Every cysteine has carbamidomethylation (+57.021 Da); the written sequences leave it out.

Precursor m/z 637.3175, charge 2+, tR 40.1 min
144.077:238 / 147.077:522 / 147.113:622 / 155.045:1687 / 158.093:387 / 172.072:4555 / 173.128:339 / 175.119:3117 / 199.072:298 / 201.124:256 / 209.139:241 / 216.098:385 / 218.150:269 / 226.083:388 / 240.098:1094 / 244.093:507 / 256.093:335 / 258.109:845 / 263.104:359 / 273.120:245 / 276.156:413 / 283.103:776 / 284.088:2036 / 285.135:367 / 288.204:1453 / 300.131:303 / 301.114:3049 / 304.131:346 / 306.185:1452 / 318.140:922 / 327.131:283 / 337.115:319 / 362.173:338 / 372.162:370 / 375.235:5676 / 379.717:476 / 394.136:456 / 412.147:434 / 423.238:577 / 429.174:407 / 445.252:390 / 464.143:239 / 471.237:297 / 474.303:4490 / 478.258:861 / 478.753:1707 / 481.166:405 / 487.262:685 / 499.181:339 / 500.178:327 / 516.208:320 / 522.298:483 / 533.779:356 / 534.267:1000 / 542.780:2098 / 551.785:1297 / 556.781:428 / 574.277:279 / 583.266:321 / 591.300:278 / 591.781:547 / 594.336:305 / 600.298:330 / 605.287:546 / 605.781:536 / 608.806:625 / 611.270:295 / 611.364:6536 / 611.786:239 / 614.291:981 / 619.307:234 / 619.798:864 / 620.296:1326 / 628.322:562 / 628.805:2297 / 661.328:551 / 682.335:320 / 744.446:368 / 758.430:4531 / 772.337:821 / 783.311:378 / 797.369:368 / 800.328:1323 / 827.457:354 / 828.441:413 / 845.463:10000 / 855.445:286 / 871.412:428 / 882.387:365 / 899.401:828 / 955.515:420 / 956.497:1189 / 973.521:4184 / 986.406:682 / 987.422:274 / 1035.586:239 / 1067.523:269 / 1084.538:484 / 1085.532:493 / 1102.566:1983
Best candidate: GNEQSFHVSLR, high, 99%
Modifications: none
Molecular formula: C54H84N18O18
Precursor mass error: -0.5 ppm
Assigned peaks:
a2 144.077
b2-NH3 155.045
y1-NH3 158.093
b2 172.072
int. SL-CO 173.128
y1 175.119
int. SL 201.124
int. QS 216.098
int. NE-H2O 226.083
int. EQ-H2O 240.098
int. NE 244.093
int. EQ 258.109
a3 273.120
b3-H2O 283.103
b3-NH3 284.088
int. FH 285.135
y2 288.204
b3 301.114
y5++ 306.185
y3 375.235
y6++ 379.717
b4-NH3 412.147
y7++ 423.238
b4 429.174
int. SFHV 471.237
y4 474.303
y8-H2O++ 478.258
y8-NH3++ 478.753
y8++ 487.262
b5-NH3 499.181
b5 516.208
y9-H2O++ 542.780
y9++ 551.785
y5-NH3 594.336
y10-NH3++ 600.298
y10++ 608.806
y5 611.364
prec-NH3++ 628.805
y6 758.430
a7 772.337
b7-NH3 783.311
b7 800.328
y7-H2O 827.457
y7-NH3 828.441
y7 845.463
b8 899.401
y8-H2O 955.515
y8-NH3 956.497
y8 973.521
y9-NH3 1085.532
y9 1102.566

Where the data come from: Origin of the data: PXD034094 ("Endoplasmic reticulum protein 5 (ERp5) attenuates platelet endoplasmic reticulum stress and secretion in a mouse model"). Species sampled: Mus musculus. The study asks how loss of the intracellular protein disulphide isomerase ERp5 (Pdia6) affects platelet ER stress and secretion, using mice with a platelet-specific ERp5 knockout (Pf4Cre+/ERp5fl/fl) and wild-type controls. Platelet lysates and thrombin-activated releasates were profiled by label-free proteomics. Recorded for this sample: genotype: wild type; material: platelet releasate; treatment: thrombin 0.5 U/ml; time: 5 min; sex: male. Enzyme used for proteolysis: trypsin. How were the spectra acquired? On Q Exactive HF, using HCD.